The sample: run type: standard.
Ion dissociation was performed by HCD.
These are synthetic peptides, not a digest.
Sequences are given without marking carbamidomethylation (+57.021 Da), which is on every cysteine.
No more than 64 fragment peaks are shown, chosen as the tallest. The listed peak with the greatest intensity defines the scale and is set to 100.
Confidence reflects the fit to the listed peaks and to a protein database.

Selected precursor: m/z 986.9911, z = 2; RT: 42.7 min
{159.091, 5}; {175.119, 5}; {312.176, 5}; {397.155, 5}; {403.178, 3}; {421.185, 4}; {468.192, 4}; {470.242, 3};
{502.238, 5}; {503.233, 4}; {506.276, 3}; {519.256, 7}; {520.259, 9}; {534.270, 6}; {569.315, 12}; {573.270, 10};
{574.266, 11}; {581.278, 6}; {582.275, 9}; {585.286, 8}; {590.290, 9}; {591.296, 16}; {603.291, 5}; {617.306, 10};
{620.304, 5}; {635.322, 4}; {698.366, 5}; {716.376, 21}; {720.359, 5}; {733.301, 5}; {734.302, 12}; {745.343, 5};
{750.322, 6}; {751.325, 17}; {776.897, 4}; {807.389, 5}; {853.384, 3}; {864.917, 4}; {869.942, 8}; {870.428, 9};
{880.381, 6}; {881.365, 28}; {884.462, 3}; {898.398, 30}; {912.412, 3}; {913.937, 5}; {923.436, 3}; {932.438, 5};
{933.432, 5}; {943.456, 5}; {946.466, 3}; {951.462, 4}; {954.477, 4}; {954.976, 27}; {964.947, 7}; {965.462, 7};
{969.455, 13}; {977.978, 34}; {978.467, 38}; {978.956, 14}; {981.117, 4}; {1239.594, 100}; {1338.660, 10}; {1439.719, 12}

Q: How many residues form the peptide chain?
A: It contains 16 residues.

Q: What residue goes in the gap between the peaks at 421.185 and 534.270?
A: Subtraction gives 113.085, which matches the residue mass of leucine or isoleucine (L/I) (113.084).

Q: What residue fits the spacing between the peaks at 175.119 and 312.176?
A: It works out to 137.057, which fits histidine (H) (residue mass 137.059).

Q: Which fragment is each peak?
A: 175.119 (y1 +R) | 312.176 (y2 +H) | 569.315 (y4 +KE) | 884.462 (y7 +SLD) | 1239.594 (y10 +PEE) | 620.304 (y10^2) | 1338.660 (y11 +V) | 1439.719 (y12 +T) | 720.359 (y12^2) | 776.897 (y13^2 +L) | 869.942 (y14^2 +W) | 421.185 (b3 +FSW) | 534.270 (b4 +L) | 635.322 (b5 +T) | 403.178 (b3-18) | 617.306 (b5-18) | 716.376 (b6-18) | 506.276 (a4) | 977.978 (p-18^2) | 978.467 (p-17^2) | 159.091 (W immonium)

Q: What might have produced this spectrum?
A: FSWLTVPEESLDKEHR (prob. 0.99)

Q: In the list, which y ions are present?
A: y1, y2, y4, y7, y10, y11, y12, y13 and y14.